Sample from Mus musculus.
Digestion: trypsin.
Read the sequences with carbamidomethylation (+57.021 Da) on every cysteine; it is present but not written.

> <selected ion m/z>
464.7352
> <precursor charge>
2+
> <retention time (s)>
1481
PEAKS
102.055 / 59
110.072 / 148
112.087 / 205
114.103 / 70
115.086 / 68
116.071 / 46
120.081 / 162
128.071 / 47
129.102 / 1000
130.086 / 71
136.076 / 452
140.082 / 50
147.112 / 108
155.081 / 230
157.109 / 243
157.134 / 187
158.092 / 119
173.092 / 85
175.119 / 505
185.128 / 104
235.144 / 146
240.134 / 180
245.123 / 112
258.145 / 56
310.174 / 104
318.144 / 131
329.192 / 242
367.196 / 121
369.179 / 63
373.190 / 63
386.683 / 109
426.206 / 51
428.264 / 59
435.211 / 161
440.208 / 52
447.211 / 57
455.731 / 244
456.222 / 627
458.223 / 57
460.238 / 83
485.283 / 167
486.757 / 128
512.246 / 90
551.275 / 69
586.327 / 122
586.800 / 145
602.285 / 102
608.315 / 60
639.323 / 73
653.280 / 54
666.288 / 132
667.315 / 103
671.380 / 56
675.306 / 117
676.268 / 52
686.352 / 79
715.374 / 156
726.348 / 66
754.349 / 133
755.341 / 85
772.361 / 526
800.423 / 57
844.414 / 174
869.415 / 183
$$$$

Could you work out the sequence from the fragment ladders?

From precursor m/z 464.7352 and charge 2+, the neutral mass comes to 927.456 Da.

From the C-terminus, the y series, with water plus one proton (19.018) as its origin:
y1 175.119: +156.101 = R
y? 512.246: +337.127 = a gap of unknown composition
y? 675.306: +163.060 = Y
y? 772.361: +97.055 = P
The gap from the last y ion to the whole peptide (MH+) is 156.10, which corresponds to R

Beginning at a proton (1.007), read the b ions from the N-terminus:
b? 667.315: +666.308 = a gap of unknown composition
b? 754.349: +87.034 = S
Difference between MH+ less water and the last b ion: 156.10 = R

b 667.315 plus y 512.246 differs from the neutral mass plus two protons by 250.09 = perhaps S + Y (order unknown)

That gives RPY{250.09}SR; these steps do not settle the rest.

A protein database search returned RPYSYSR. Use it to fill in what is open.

SY accounts for the 250.09 gap (calc. 250.095).
Total: 927.456 Da calculated, 927.456 Da from the precursor.

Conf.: 99%
Marked peaks:
y1+ 175.119
y4+ 512.246
y5+ 675.306
y6+ 772.361
y6++ 386.683
b5+ 667.315
b6+ 754.349
y1-H2O+ 157.109
y1-NH3+ 158.092
y2-NH3+ 245.123
y6-NH3+ 755.341
a5+ 639.323
precursor-H2O++ 455.731
precursor-NH3++ 456.222
imm R-NH3 112.087
imm Y 136.076